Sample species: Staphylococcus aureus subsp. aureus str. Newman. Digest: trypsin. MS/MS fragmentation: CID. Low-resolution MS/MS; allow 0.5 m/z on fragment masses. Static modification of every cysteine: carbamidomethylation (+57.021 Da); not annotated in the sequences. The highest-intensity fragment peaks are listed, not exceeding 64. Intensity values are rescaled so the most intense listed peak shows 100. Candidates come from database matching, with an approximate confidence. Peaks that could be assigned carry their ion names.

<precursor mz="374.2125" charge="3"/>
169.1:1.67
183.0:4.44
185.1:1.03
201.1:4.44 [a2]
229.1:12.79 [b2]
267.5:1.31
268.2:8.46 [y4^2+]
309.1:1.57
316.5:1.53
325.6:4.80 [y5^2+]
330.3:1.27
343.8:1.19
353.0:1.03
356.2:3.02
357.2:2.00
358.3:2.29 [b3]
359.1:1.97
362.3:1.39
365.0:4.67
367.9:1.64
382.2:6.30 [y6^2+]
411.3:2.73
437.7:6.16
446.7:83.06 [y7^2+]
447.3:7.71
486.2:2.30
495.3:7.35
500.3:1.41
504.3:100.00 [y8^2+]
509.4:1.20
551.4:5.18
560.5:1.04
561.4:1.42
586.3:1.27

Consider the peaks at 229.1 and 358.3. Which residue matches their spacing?
gap=129.2; residue=glutamate (E); residue mass=129.0

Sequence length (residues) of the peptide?
9 residues in total.

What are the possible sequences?
LDELDALR[Label:13C(6)15N(4)]R[Label:13C(6)15N(4)]
Match confidence: 99%
Other possibilities: none

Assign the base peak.
m/z: 504.3 | Ion: y8^2+ | Description: the last 8 residues (DELDALRR), charge 2+

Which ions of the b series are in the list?
b2 and b3.

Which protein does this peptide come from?
5-methyltetrahydropteroyltriglutamate--homocysteine methyltransferase (metE, A6QE38), residues 348 to 356.

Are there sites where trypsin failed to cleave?
Missed sites: 0.